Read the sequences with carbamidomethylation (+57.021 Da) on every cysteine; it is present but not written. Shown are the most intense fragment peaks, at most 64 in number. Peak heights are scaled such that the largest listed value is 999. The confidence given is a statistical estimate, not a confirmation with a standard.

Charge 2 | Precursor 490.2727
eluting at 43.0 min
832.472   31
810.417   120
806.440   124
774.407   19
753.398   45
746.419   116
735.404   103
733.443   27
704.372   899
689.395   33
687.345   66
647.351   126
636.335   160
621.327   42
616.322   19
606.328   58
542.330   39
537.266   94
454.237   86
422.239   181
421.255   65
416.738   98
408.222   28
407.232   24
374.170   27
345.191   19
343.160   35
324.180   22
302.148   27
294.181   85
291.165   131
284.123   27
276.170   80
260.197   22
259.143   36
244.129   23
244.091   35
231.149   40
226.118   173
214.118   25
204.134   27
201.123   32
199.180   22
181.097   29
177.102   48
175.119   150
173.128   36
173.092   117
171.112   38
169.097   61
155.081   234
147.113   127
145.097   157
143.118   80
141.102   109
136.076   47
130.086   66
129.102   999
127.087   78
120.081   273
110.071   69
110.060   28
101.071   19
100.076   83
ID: FKGPEFVR
Conf.: very likely, 85%
Modified residues: none
Elemental formula: C47H70N12O11
Error: +2.2 ppm
Bond coverage: 5 of 7
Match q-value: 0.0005
Source protein: Serrate RNA effector molecule homolog (SRRT, Q9BXP5)
Protein positions: 722-729
Taxon: Homo sapiens
Annotated peaks:
- imm. F, 120.08
- y1, 175.12
- b2-NH3, 259.14
- b2, 276.17
- internal-GPE, 284.12
- y5²⁺, 324.18
- internal-PEF, 374.17
- y7-NH3²⁺, 408.22
- y7²⁺, 416.74
- y3, 421.26
- y5, 647.35
- y6-NH3, 687.35
- y6, 704.37
- y7, 832.47
Likely also present: ATAVVDGAFK (2+, m/z 489.77): y1 147.11, b2 173.09, b3 244.13, y2 294.18, y4 422.24, y5 537.27, y6 636.34, y7 735.40, y8 806.44

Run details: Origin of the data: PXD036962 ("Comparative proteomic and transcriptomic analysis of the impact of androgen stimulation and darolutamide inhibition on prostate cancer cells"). The specimen is from Homo sapiens. Conditions of this sample: strain: VCaP; material: prostate cancer cell line. Digestion of the proteins employed trypsin. Peptides were fragmented with HCD and the spectra were recorded on Q Exactive Plus.